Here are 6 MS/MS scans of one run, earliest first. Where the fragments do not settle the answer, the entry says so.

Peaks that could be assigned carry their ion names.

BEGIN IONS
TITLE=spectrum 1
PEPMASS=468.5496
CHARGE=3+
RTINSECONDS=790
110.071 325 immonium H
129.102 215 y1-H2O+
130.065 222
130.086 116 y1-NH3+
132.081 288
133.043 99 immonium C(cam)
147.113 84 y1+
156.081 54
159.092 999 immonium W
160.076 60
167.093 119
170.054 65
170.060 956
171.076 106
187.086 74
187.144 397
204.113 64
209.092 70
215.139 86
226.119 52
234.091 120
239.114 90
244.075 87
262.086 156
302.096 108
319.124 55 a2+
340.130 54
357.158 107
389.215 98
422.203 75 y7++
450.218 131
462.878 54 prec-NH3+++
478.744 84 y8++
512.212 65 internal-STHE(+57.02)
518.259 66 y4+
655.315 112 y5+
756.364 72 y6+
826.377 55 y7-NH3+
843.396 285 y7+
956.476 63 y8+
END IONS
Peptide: WC(+57.02)TISTHE(+57.02)ANK 0.40; alternatively WC(+57.02)TISTH(+57.02)EANK 0.05
The site of the modification is ambiguous.
Precursor neutral mass: 1402.627 Da

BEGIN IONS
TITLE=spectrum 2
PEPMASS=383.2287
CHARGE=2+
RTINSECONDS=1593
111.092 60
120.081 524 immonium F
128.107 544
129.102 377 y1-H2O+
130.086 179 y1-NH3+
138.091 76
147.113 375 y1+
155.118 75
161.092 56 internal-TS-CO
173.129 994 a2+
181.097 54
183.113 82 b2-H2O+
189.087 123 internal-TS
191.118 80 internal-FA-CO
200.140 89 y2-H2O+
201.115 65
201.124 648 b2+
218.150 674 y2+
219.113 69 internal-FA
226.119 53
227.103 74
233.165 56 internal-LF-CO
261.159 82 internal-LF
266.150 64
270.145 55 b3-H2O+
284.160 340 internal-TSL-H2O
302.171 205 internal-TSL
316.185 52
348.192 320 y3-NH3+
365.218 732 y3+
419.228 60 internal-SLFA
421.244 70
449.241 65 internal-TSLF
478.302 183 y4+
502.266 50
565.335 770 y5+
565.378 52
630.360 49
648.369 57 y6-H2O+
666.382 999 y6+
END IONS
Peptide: VTSLFAK 0.99
Cleavages seen: 6 of 6; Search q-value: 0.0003; Precursor neutral mass: 764.443 Da

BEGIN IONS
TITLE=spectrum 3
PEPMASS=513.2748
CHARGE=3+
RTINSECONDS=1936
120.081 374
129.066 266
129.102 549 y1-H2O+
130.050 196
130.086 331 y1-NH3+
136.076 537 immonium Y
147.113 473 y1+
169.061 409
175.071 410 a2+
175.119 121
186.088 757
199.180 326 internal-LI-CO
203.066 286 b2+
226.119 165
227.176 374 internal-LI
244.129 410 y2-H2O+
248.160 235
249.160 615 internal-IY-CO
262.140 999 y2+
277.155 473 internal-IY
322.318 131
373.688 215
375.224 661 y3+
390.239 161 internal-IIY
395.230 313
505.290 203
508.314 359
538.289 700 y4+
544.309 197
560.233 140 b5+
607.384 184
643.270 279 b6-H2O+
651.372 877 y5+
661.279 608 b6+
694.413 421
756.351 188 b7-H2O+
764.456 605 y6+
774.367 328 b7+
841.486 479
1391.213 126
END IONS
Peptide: DSNKN(+0.98)TLIIYLDK 0.60; alternatively DSN(+0.98)KNTLIIYLDK 0.35
The site of the modification is ambiguous.
Precursor neutral mass: 1536.803 Da

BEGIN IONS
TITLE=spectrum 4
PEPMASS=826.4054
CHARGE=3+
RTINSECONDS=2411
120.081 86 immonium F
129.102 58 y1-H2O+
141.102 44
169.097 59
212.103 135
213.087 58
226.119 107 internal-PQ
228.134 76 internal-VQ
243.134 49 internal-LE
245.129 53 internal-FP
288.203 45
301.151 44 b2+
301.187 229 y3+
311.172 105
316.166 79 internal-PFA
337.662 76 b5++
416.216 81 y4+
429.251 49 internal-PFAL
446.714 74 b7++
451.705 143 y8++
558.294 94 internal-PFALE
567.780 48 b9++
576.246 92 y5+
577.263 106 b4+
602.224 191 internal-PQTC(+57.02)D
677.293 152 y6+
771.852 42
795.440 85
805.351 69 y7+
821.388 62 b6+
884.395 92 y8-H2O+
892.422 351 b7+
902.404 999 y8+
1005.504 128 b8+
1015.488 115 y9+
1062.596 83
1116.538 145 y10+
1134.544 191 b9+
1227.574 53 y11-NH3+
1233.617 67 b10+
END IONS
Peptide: (+57.02)-KDEFPFALEVQTLPQTC(+57.02)DGPK 0.30; alternatively KD(+57.02)EFPFALEVQTLPQTC(+57.02)DGPK 0.25; alternatively K(+57.02)DEFPFALEVQTLPQTC(+57.02)DGPK 0.10; alternatively KDE(+57.02)FPFALEVQTLPQTC(+57.02)DGPK 0.05
The site of the modification is ambiguous.
Precursor neutral mass: 2476.194 Da

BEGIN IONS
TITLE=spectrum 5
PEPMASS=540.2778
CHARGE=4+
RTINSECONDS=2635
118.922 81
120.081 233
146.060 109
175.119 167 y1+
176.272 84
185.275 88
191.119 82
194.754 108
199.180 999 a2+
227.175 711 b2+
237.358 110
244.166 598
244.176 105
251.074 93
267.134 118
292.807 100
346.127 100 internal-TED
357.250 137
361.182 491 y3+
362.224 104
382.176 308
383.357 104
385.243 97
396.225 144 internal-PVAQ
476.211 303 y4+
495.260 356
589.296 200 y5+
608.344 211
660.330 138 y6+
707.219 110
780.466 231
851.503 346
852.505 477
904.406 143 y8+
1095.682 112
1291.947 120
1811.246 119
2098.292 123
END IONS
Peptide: ILLQGTPVAQMTEDAIDGER with an M+1 precursor 0.90
Cleavages seen: 7 of 19; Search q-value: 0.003; Precursor neutral mass: 2157.082 Da (M+1 peak)

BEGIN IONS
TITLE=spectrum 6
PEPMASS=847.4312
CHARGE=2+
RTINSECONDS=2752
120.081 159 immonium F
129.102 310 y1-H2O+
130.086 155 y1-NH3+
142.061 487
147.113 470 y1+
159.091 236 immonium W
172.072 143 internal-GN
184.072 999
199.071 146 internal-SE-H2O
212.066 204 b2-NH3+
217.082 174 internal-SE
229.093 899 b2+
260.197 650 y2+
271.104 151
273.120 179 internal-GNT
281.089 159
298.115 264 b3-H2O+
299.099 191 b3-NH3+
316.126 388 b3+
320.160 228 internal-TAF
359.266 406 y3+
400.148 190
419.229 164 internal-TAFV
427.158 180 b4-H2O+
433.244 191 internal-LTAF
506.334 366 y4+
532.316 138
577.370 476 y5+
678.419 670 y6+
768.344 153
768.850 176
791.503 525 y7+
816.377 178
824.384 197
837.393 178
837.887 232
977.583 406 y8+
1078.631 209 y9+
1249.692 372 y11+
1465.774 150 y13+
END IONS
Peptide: (+57.02)-GNSEGNTWLTAFVLK 0.55
Precursor neutral mass: 1692.848 Da

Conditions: The sample under study is from Homo sapiens. The study asks how silencing of the surface molecule CD99 changes the proteome of Ewing sarcoma cells and their extracellular vesicles. Stable CD99-silenced (shRNA) and scrambled-control TC-71 cells were compared by label-free proteomics. This deposit holds the vesicle runs: two variants, each with two biological replicates injected twice. Experimental condition: strain: TC-71; material: extracellular vesicles from cell culture medium; health: Ewing sarcoma; medium: IMDM with 10% vesicle-depleted fetal bovine serum; time: 24 h conditioning; extract: RIPA lysate, tryptic digest. Protein cleavage by trypsin. Which instrument? Q Exactive.